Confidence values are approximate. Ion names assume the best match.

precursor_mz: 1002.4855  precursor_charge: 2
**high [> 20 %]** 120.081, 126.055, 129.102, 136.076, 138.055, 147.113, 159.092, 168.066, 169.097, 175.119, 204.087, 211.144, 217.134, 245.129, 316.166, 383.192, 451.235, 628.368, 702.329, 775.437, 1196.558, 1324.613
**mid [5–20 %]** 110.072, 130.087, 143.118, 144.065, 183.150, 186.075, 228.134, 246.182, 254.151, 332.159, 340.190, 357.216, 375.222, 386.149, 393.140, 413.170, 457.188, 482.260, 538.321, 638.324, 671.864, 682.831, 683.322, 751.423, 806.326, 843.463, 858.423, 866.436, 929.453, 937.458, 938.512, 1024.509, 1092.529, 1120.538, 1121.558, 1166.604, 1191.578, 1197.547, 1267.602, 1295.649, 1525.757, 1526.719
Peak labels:
m/z 147.113: y1 +K
m/z 246.182: y2 +V
m/z 375.222: y3 +E
m/z 628.368: y6 +PGV
m/z 775.437: y7 +F
m/z 938.512: y8 +Y
m/z 1166.604: y10 +DL
m/z 1295.649: y11 +E
m/z 1525.757: y13 +TE
m/z 245.129: b2 +FP
m/z 316.166: b3 +A
m/z 129.102: y1-H2O
m/z 130.087: y1-NH3
m/z 357.216: y3-H2O
m/z 217.134: a2
m/z 254.151: int PGV
m/z 332.159: int PAY
m/z 383.192: int PGVE
m/z 482.260: int PGVEV
m/z 120.081: imm. F
m/z 136.076: imm. Y
Putative IDs:
* FPAYTEEDLYFPGVEVK (secure)
Elemental formula: C96H134N18O29 | Theoretical neutral mass: 2002.9564 Da | Matched intensity: 44% | Backbone bonds with an ion: 11 of 16 | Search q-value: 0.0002 | Observed mass: 2002.956 Da | Order not fixed by the main ion series: F1-P2, T5-E6, D8-L9, P12-V14

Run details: The sample derives from Tenebrio molitor. Sample details: material: ovary; time: 1 days post-eclosion. Digestion of the proteins employed trypsin. Acquisition details: instrument Q Exactive HF, fragmentation HCD.